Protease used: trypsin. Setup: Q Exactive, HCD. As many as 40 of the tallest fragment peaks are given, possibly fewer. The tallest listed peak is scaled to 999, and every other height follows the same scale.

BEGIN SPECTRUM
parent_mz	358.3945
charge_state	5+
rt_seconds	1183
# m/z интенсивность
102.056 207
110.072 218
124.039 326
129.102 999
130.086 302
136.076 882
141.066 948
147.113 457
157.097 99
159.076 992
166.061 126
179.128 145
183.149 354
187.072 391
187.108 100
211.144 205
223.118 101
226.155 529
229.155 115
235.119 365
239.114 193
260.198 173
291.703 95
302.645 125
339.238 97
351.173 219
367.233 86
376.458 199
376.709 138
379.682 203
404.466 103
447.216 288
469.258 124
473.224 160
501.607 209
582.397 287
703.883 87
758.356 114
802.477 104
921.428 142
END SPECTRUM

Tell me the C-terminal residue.
Lysine, K.

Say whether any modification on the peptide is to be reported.
No, none.

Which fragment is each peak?
y1 +K 147.11
y2 +L 260.20
y3++ +P 179.13
y5 +PK 582.40
y5++ 291.70
y7 +GY 802.48
y12+++ 469.26
y13+++ +P 501.61
b2 +VG 157.10
b7 758.36
b7++ 379.68
y1-NH3 130.09
y3-H2O 339.24
a2 129.10
internal GE-CO 159.08
internal PL-CO 183.15
internal GE 187.07
internal PL 211.14
internal PK 226.16
internal PH 235.12
internal HT 239.11
internal PHTH 473.22
imm. E 102.06
imm. H 110.07
imm. Y 136.08

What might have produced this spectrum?
VGEPHTHLDGYPKPLK
Certainty: almost certain
Not ruled out: none

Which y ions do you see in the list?
y1, y2, y3, y5, y7, y12 and y13.

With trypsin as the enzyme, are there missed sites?
No missed sites.

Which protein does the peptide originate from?
Hemopexin (hpxa, A0A1S3PQV6), residues 332 to 347.